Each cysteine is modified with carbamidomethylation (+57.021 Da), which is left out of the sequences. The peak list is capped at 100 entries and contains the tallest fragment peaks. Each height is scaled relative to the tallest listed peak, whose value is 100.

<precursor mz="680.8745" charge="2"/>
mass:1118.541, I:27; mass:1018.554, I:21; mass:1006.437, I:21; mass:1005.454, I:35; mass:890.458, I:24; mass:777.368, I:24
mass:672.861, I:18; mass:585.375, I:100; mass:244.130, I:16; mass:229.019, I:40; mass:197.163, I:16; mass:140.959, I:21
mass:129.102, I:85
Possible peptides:
1. KVDKLDASESLR | very likely, 90%
Monoisotopic mass: 1359.7358 Da
Precursor mass error: -1.0 ppm
Matched intensity: 15%
Cleavages seen: 3 of 11
Organism: Homo sapiens
Neutral mass: 1359.734 Da
Residues the ladder does not order: K1-D3, D6-R12
Fragment matches: 777.368 y7; 890.458 y8; 1018.554 y9

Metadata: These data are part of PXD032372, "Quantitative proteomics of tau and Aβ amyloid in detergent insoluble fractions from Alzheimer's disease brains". Material from Homo sapiens was analysed. Experimental condition: material: frontal cortex; clinical group: Alzheimer's disease. Enzymatic digestion was performed using Lys-N. Spectra were acquired by HCD fragmentation; the instrument was Orbitrap Eclipse.